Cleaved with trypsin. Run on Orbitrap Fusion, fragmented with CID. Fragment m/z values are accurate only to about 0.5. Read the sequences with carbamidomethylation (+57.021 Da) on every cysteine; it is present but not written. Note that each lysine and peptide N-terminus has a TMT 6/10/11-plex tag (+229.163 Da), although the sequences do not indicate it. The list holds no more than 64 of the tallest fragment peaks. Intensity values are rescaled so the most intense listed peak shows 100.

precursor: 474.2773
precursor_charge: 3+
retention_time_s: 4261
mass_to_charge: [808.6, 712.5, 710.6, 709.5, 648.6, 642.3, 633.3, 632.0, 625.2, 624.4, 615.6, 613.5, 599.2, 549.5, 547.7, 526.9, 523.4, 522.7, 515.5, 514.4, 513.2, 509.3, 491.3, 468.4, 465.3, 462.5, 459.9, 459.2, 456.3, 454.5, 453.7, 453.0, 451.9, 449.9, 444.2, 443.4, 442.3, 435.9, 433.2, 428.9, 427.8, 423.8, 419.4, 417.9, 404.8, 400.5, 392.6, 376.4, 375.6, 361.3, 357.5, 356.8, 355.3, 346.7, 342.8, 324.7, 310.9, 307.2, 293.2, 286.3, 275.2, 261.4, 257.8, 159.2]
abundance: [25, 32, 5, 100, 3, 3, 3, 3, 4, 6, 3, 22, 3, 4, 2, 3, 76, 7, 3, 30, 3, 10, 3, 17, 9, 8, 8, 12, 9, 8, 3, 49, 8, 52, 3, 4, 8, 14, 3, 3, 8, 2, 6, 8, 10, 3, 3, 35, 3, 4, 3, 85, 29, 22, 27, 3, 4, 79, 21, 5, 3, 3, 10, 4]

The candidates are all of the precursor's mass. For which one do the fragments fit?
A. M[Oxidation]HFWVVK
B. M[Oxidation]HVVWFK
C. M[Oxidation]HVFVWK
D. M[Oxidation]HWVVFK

Pick B, M[Oxidation]HVVWFK. The b and y ion matches total 7 for A, 15 for B, 10 for C and 9 for D.

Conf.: 99%
Marked peaks: {"y3": 709.5, "b4++": 356.8, "b3++": 307.2, "y2": 523.4, "b5++": 449.9, "y1": 376.4, "b4": 712.5, "b2": 514.4, "y3++": 355.3, "y4": 808.6, "b3": 613.5, "p-H2O+++": 468.4, "b2++": 257.8, "y4++": 404.8, "y5++": 454.5, "y3 M+1": 710.6, "immonium W": 159.2, "b2 M+1": 515.5}